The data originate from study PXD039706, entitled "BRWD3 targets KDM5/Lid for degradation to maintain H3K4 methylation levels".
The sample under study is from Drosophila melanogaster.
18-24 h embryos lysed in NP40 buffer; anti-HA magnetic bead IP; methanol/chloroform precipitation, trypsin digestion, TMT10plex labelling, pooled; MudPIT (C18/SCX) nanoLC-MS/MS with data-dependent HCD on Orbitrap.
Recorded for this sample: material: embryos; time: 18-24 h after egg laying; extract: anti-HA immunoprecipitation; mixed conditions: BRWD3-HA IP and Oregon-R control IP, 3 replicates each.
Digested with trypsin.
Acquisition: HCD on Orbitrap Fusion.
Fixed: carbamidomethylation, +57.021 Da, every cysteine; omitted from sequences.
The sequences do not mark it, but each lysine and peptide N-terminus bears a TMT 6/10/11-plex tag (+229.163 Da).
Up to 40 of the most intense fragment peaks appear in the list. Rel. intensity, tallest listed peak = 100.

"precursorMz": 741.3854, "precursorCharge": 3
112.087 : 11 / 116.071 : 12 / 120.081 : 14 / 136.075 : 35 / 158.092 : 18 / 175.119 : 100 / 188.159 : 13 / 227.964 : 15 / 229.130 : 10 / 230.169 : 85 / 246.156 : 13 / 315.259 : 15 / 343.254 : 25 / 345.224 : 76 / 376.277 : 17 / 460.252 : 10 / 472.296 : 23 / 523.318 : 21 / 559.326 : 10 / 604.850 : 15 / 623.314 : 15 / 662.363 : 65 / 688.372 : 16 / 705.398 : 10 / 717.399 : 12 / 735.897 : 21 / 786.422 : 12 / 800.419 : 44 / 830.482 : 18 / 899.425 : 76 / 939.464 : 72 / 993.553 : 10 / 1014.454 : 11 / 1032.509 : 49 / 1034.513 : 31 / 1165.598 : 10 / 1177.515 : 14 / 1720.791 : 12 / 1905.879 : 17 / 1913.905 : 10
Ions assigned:
112.087  imm(R-NH3)
120.081  imm(F)
136.075  imm(Y)
158.092  y(1)-NH3
175.119  y(1)
229.130  y(2)-NH3
230.169  tag ion
246.156  y(2)
315.259  a(1)
343.254  b(1)
345.224  y(3)
460.252  y(4)
472.296  b(2)
523.318  b(5)++
559.326  b(3)
604.850  b(6)++
623.314  y(5)
662.363  b(7)++
688.372  b(4)
735.897  b(8)++
800.419  b(9)++
899.425  y(7)
939.464  b(11)++
1014.454  y(8)
1177.515  y(9)
Best hit: LESEKYDFEYDVAR (prob. 99%)
Molecular formula: C95[13C]8H154N20[15N]2O32
Mass error: +1.6 ppm
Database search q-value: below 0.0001
Taxon: Drosophila melanogaster